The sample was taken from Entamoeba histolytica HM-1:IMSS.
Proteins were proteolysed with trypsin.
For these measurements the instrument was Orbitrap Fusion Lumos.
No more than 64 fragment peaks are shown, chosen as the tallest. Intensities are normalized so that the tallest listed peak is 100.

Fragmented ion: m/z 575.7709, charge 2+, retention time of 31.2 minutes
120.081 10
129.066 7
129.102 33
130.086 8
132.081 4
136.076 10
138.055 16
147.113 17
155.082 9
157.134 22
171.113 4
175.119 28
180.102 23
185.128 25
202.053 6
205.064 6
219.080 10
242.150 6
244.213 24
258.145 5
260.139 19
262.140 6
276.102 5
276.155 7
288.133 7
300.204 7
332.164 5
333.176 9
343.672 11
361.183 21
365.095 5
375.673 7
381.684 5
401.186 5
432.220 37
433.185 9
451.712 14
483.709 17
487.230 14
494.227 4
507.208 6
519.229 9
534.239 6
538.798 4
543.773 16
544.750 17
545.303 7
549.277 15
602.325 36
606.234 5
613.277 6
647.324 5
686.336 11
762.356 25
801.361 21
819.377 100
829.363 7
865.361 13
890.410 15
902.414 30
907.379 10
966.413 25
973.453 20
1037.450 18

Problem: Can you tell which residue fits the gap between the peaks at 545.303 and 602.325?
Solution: The spacing comes out at 57.022. That corresponds to glycine (G), residue mass 57.021.

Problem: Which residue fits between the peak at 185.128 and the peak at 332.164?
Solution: The match is methionine (M) with oxidation: gap 147.036, residue mass 147.035.

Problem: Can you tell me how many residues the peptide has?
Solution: Length: 11 residues.

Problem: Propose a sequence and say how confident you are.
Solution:
  IAM[+15.9949]GC[+57.0215]GIAGER, 99%

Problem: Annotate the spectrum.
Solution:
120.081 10 unassigned
129.066 7 internal AG
129.102 33 unassigned
130.086 8 unassigned
132.081 4 unassigned
136.076 10 unassigned
138.055 16 unassigned
147.113 17 unassigned
155.082 9 unassigned
157.134 22 a_2
171.113 4 internal GI
175.119 28 y_1
180.102 23 unassigned
185.128 25 b_2
202.053 6 unassigned
205.064 6 internal M[+15.9949]G
219.080 10 internal AM[+15.9949]
242.150 6 internal GIA
244.213 24 unassigned
258.145 5 unassigned
260.139 19 unassigned
262.140 6 unassigned
276.102 5 internal AM[+15.9949]G
276.155 7 unassigned
288.133 7 unassigned
300.204 7 unassigned
332.164 5 b_3
333.176 9 unassigned
343.672 11 unassigned
361.183 21 y_3
365.095 5 internal M[+15.9949]GC[+57.0215]
375.673 7 unassigned
381.684 5 y_7++
401.186 5 y_8-H2O++
432.220 37 y_4
433.185 9 unassigned
451.712 14 y_9-CH4SO++
483.709 17 y_9++
487.230 14 y_10-CH4SO++
494.227 4 unassigned
507.208 6 unassigned
519.229 9 y_10++
534.239 6 unassigned
538.798 4 unassigned
543.773 16 p-CH4SO++
544.750 17 unassigned
545.303 7 y_5
549.277 15 unassigned
602.325 36 y_6
606.234 5 b_6
613.277 6 unassigned
647.324 5 unassigned
686.336 11 unassigned
762.356 25 y_7
801.361 21 y_8-H2O
819.377 100 y_8
829.363 7 b_9-H2O
865.361 13 unassigned
890.410 15 unassigned
902.414 30 y_9-CH4SO
907.379 10 unassigned
966.413 25 y_9
973.453 20 y_10-CH4SO
1037.450 18 y_10

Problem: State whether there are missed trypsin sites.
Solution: No.

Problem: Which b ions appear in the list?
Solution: b2, b3 and b6.

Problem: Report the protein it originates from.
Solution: TLDc domain-containing protein (EHI_112820, C4M9M1), residues 76 to 86.

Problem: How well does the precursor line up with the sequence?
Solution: With a calculated m/z of 575.7708, the error comes to +0.2 ppm.